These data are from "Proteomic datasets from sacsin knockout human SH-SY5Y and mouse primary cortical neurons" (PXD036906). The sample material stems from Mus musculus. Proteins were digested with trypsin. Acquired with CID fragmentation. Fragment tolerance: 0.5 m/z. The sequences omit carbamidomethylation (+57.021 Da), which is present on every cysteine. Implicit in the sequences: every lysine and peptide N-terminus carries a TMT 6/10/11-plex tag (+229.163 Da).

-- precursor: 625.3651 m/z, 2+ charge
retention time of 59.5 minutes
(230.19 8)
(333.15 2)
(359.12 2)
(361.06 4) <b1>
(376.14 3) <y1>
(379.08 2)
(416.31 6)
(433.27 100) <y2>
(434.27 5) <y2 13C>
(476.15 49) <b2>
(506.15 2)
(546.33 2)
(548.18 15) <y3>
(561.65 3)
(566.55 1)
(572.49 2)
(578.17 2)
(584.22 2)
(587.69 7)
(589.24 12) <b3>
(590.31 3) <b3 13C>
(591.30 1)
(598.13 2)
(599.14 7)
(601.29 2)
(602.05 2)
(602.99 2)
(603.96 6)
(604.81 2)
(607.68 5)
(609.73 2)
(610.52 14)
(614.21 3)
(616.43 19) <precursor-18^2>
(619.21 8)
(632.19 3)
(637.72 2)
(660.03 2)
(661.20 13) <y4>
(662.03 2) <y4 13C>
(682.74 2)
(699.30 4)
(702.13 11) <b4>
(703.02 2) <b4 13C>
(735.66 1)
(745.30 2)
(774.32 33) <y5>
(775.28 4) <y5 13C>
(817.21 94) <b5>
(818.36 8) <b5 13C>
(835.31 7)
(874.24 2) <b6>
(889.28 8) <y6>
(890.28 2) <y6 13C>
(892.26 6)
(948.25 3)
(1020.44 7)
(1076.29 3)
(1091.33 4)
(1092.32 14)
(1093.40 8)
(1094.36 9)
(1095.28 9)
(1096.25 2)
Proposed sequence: MDIIDGK [0.99]
Formula: C49[13C]8H98N10[15N]2O16S
Monoisotopic mass: 1248.7154 Da
Precursor error: +0.2 ppm
Matched intensity: 68%
Bond coverage: 6 of 6
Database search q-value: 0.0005
From protein: Pannexin-1 (Panx1, Q9JIP4)